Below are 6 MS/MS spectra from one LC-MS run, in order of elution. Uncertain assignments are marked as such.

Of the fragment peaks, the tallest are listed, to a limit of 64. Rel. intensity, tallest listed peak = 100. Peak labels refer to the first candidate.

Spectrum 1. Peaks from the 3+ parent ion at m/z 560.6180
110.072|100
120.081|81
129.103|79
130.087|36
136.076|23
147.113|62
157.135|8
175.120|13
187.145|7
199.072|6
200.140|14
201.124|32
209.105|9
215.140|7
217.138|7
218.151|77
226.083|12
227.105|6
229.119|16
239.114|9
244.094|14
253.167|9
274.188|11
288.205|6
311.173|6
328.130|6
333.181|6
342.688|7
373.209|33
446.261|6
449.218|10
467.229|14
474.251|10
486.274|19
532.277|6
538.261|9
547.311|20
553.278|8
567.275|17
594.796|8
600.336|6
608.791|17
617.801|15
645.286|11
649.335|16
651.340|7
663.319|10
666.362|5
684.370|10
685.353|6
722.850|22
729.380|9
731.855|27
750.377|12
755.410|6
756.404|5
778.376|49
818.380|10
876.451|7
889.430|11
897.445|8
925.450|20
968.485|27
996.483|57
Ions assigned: -
Putative peptide: no confident match
Observed mass: 1678.832 Da

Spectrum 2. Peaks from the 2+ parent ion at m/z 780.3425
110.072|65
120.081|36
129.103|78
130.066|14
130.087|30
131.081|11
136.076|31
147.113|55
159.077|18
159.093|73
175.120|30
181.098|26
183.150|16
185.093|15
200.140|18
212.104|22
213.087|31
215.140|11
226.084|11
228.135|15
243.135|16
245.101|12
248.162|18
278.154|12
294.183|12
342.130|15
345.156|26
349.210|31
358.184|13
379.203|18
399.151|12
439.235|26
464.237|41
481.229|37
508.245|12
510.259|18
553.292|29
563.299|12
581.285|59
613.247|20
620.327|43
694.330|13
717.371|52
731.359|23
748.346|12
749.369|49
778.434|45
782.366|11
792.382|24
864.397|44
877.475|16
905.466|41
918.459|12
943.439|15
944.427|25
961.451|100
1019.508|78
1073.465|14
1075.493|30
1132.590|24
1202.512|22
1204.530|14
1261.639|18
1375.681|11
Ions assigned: -
Putative peptide: no reliable match
Observed mass: 1558.670 Da

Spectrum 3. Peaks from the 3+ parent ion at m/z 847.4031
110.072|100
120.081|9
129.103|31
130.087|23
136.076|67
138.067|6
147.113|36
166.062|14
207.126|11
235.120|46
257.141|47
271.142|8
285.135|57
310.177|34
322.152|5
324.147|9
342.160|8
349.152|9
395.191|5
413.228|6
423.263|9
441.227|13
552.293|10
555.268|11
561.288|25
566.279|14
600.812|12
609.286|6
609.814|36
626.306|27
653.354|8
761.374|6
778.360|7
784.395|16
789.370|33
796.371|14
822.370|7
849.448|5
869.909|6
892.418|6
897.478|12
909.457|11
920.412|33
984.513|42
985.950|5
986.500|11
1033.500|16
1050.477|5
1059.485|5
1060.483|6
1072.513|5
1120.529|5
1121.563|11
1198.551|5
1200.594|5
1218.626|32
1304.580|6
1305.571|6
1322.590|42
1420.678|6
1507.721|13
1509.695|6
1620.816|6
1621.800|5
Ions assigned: -
Putative peptide: no reliable match
Observed mass: 2539.187 Da

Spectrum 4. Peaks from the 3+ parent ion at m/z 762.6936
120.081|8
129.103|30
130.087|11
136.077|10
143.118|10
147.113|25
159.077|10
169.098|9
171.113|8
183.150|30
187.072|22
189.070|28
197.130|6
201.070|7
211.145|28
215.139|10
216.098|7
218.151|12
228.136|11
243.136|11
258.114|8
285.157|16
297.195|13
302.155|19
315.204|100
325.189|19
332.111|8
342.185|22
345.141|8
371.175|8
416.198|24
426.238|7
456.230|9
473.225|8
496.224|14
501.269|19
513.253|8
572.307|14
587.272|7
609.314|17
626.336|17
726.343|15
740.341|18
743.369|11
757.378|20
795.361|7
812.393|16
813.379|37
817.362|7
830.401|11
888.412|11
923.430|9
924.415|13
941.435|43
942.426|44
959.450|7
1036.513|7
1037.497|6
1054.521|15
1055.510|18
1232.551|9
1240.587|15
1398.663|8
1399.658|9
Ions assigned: -
Putative peptide: none found
Observed mass: 2285.059 Da

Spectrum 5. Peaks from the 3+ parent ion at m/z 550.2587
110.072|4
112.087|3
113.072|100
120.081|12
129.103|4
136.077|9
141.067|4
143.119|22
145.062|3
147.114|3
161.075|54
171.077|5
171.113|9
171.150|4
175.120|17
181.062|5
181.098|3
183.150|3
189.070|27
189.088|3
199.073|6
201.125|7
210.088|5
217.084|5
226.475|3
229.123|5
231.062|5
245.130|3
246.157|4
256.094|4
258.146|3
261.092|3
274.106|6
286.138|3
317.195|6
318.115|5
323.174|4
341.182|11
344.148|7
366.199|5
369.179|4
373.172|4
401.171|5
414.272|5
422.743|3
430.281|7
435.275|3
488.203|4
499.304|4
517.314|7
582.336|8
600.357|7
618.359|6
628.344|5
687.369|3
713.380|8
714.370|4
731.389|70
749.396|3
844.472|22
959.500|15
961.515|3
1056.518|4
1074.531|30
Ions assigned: -
Putative peptide: no peptide assigned
Observed mass: 1647.754 Da

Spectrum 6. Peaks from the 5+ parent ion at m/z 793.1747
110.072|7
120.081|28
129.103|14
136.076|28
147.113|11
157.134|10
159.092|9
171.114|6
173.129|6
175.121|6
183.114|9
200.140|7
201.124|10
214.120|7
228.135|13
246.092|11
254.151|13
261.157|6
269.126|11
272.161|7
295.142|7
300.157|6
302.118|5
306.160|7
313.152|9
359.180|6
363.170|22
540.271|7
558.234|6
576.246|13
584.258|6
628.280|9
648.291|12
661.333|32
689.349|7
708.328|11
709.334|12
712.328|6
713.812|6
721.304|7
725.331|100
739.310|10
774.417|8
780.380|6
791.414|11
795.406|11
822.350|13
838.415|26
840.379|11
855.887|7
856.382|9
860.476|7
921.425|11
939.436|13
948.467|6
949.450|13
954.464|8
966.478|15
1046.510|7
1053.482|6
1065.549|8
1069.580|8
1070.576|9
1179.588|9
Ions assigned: 147.113 is y1 +K, 261.157 is y2 +N, 628.280 is y5 +GM[Oxidation]Y, 725.331 is y6 +P, 363.170 is y6²⁺, 838.415 is y7 +L, 966.478 is y8 +Q, 1065.549 is y9 +V, 1179.588 is y10 +N, 689.349 is y12²⁺ +PT, 246.092 is b3 +MGG, 576.246 is b6 +TTQ, 739.310 is b7 +Y, 939.436 is b9 +TV, 1053.482 is b10 +N, 129.103 is y1-H2O, 661.333 is y6-CH4SO, 774.417 is y7-CH4SO, 949.450 is y8-NH3, 558.234 is b6-H2O, 721.304 is b7-H2O, 822.350 is b8-H2O, 921.425 is b9-H2O, 173.129 is internal TV-CO, 183.114 is internal TV-H2O, 200.140 is internal NI-CO, 201.124 is internal TV, 214.120 is internal VN, 228.135 is internal NI, 295.142 is internal NPT-H2O, 300.157 is internal IAD, 302.118 is internal PGM[Oxidation], 313.152 is internal NPT, 359.180 is internal QMV, 136.076 is Imm-Y
Putative peptide: MGGTTQYTVNNQMVNATLMNIADNPTNVQLPGM[Oxidation]YNK with an M+2 precursor
Certainty: more likely than not, 75%
Alternatives: MGGTTQYTVNNQMVNATLMNIADNPTNVQLP[Oxidation]GMYNK with an M+2 precursor [less likely, 5%]
Observed mass: 3960.837 Da (M+2 peak)

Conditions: Protease used: trypsin. Fragmentation used: HCD.